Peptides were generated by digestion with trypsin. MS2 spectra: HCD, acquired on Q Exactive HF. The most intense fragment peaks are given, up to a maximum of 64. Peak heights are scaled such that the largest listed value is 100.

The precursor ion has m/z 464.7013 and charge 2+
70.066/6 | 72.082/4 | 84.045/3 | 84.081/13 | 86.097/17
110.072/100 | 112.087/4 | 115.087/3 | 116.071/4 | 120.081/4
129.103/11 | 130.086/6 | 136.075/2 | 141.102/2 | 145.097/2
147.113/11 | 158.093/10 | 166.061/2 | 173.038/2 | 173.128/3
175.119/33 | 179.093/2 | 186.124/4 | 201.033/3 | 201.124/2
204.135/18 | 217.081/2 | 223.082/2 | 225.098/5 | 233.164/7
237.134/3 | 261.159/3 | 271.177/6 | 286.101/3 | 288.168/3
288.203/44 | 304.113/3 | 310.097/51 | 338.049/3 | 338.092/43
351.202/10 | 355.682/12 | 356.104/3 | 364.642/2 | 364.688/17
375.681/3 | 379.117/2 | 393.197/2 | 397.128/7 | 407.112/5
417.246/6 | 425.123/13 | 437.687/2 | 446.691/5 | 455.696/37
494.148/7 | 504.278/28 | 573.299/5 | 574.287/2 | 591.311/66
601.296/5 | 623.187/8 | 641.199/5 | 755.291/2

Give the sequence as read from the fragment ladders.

The precursor ion at m/z 464.7013 carries charge 2+, so its neutral mass is 927.388 Da.

Series: y; read from: C-terminus; start: water plus a proton (19.018):
y1 175.119: +156.101 = R
y2 288.203: +113.084 = L/I
y3 417.246: +129.043 = E
y4 504.278: +87.032 = S
y5 591.311: +87.033 = S
End of the y ladder to MH+: 337.08 = a stretch that the mass alone does not identify

b-ion series, N-terminus onward, starting at 1.007 (a proton):
b ion 201.033: +200.026 = a stretch that the mass alone does not identify
b ion 338.092: +137.059 = H
b ion 425.123: +87.031 = S
b ion 641.199: +216.076 = possibly D + T, or E + S
Final b -> MH+ less water: 269.19 = possibly L/I + R

Reading, N- to C-terminus: <gap 200.026>HSSELR (unresolved stretches are given as masses). Mass does not tell L from I, so L stands for either.

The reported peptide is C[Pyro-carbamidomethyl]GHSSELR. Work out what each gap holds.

Gap 200.026 -> C[Pyro-carbamidomethyl]G (200.026)
Its calculated mass is 927.387 Da, and the precursor gives 927.388.

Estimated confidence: fairly confident
Ions assigned: y1 175.119, y2 288.203, y3 417.246, y4 504.278, y5 591.311, y6 2+ 364.688, y7 2+ 393.197, b2 201.033, b3 338.092, b4 425.123, b6 641.199, y1-NH3 158.093, y2-NH3 271.177, y5-H2O 573.299, y5-NH3 574.287, y6-H2O 2+ 355.682, b4-H2O 407.112, b5-H2O 494.148, b6-H2O 623.187, a2 173.038, a3 310.097, a4 397.128, parent-H2O 2+ 455.696, int. SE 217.081, int. HS 225.098, int. SSE-H2O 286.101, int. SSE 304.113, E-H2O immonium 84.045, L/I immonium 86.097, H immonium 110.072, R-NH3 immonium 112.087